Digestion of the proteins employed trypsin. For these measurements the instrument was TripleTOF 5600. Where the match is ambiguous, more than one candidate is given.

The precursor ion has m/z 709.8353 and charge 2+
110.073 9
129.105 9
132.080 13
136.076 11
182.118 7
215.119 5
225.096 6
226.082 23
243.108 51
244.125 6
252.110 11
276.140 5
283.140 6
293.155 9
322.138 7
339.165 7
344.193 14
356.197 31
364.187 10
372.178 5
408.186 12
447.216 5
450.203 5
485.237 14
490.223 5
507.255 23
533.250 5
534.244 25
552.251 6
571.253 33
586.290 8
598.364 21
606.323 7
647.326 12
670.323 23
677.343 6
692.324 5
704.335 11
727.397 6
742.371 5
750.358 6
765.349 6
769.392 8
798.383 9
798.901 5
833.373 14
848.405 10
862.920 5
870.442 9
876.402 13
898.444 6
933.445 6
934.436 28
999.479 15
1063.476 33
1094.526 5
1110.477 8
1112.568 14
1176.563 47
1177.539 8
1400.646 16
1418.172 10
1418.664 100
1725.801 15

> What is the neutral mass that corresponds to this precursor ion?
Using (m/z − 1.00728) × 2, the mass is 1417.656 Da.

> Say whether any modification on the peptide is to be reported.
Yes, the peptide is modified: oxidation on M10.

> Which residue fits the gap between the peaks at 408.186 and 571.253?
That is a gap of 163.067, so it matches tyrosine (Y) (residue mass 163.063).

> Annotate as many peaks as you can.
y3 at 408.186, y4 at 571.253, y5 at 670.323, y6 at 833.373, y7 at 934.436, y8 at 1063.476, y9 at 1176.563, b2 at 243.108, b3 at 356.197, b4 at 485.237, b5 at 586.290, b7 at 848.405, y2-H2O at 276.140, y3-CH4SO at 344.193, y4-CH4SO at 507.255, y5-CH4SO at 606.323, y6-CH4SO at 769.392, y8-CH4SO at 999.479, y9-CH4SO at 1112.568, b2-H2O at 225.096, b2-NH3 at 226.082, b3-NH3 at 339.165, prec at 1418.664, internal TYV at 364.187, imm Y at 136.076

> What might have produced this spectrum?
  NQLETYVYNM(+15.99)K, 99%

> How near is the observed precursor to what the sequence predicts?
Calculated m/z: 709.8347; error: +0.9 ppm.